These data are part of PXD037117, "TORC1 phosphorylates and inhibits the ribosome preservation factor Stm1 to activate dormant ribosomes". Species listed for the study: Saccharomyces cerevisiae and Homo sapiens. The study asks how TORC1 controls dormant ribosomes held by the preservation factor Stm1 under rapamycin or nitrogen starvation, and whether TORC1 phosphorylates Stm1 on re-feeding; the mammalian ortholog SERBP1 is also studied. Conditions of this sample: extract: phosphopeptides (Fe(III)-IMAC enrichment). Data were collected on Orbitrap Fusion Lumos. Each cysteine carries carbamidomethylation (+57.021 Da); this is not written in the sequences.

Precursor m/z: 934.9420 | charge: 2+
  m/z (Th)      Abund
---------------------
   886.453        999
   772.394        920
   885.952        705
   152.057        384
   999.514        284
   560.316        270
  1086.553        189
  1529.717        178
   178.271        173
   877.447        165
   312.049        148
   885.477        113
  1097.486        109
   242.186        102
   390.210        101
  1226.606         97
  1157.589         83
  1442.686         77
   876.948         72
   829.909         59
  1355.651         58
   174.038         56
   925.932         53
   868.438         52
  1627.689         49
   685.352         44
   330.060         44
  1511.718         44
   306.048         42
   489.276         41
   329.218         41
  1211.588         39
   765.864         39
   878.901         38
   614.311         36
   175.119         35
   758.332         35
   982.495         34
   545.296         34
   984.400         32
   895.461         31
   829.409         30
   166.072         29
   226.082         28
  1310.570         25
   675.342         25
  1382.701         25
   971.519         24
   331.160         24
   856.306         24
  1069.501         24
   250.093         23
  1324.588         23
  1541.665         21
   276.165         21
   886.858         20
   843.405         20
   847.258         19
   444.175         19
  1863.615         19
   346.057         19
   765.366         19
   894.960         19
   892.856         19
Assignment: LKSSES[+79.9663]ASNIPDAVNTR 0.99
Formula: C73H126N23O32P; Calculated mass: 1867.8677 Da; Neutral mass: 1867.869 Da; Stretches of unproven order: L1-K2, S4-E5
Matched peaks: y1+ 175.119 | y2+ 276.165 | y3+ 390.210 | y4+ 489.276 | y5+ 560.316 | y6+ 675.342 | y7+ 772.394 | y8+ 885.477 | y9+ 999.514 | y10+ 1086.553 | y11+ 1157.589 | y12+ 1324.588 | y15+ 1627.689 | b2+ 242.186 | b3+ 329.218 | b5+ 545.296 | b9+ 984.400 | b10+ 1097.486 | y9-NH3+ 982.495 | y12-H3PO4+ 1226.606 | y13-H3PO4+ 1355.651 | y14-H3PO4+ 1442.686 | y15-H3PO4+ 1529.717 | y15-H3PO4++ 765.366 | y16-H3PO4++ 829.409 | b6-H3PO4+ 614.311 | b7-H3PO4+ 685.352 | b12-H3PO4+ 1211.588 | a10+ 1069.501 | precursor-H3PO4++ 885.952 | precursor-H2O++ 925.932 | y16-H3PO4++ isotope 829.909 | precursor-H3PO4++ isotope 886.453